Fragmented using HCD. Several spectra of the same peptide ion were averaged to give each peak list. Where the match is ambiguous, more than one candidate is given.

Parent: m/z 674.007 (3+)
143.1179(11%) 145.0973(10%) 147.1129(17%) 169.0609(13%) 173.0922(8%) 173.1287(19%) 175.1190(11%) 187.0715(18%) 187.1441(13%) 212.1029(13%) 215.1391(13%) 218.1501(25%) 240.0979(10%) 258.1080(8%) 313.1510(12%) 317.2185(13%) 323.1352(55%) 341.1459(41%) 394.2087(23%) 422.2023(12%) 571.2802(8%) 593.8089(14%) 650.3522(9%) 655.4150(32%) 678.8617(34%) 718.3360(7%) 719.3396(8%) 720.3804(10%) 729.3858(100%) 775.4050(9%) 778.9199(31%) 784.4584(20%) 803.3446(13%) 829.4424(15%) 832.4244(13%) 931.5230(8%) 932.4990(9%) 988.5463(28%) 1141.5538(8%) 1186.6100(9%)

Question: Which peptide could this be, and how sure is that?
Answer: EGATVTGLDM(cam)GFEPLQVAK
Confidence in the match: fairly high
Also possible: EGATVTGLD(cam)MGFEPLQVAK [very low]

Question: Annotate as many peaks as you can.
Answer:
ion	m/z
AT-CO internal	145.0973
y1	147.1129
b2-H2O	169.0609
AT internal	173.0922
b2	187.0715
y2	218.1501
b3-H2O	240.0979
b3	258.1080
y3	317.2185
b4-H2O	341.1459
y6	655.4150
y7	784.4584
y8	931.5230
y9	988.5463